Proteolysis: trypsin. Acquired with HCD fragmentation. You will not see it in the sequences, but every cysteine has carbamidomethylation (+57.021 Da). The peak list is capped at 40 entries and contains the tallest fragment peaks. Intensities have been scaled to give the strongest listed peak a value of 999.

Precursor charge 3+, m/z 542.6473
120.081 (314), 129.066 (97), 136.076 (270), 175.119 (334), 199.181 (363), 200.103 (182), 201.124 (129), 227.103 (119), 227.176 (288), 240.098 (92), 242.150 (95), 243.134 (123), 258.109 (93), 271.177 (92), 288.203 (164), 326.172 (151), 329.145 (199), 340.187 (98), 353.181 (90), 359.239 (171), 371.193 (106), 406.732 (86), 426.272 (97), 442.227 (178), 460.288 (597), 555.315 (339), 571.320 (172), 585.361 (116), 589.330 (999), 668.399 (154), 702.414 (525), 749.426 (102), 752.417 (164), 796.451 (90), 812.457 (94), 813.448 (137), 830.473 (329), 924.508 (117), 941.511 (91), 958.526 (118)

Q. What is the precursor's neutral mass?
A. 1624.920 Da [(m/z − 1.00728) × 3].

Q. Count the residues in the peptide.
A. Peptide length = 14 residues.

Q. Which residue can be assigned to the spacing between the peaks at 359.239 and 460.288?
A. The peaks are 101.049 apart, matching threonine (T) with residue mass 101.048.

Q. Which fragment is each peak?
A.
m/z 175.119: y1
m/z 199.181: a2
m/z 200.103: int AQ
m/z 227.176: b2
m/z 240.098: int QE-H2O
m/z 242.150: int LQ
m/z 243.134: int EL
m/z 258.109: int QE
m/z 271.177: y2-NH3
m/z 288.203: y2
m/z 329.145: int AQE
m/z 353.181: int QEL-H2O
m/z 359.239: y3
m/z 371.193: int QEL
m/z 406.732: y7-H2O^2+
m/z 426.272: b4
m/z 442.227: int LAQE
m/z 460.288: y4
m/z 555.315: b5
m/z 571.320: y5-H2O
m/z 589.330: y5
m/z 668.399: b6
m/z 702.414: y6
m/z 796.451: b7
m/z 812.457: y7-H2O
m/z 813.448: y7-NH3
m/z 830.473: y7
m/z 924.508: b8
m/z 941.511: y8-NH3
m/z 958.526: y8

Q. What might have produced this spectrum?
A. LLAQELQQLETALR (99%)

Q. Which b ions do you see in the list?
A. b2, b4, b5, b6, b7 and b8.

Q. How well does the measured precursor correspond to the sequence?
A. m/z calculated: 542.6455. Resulting error: +3.2 ppm.

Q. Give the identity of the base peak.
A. Assignment for m/z 589.330: y5, i.e. the last 5 residues (ETALR), charge 1+.

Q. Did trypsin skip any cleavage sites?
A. None were missed.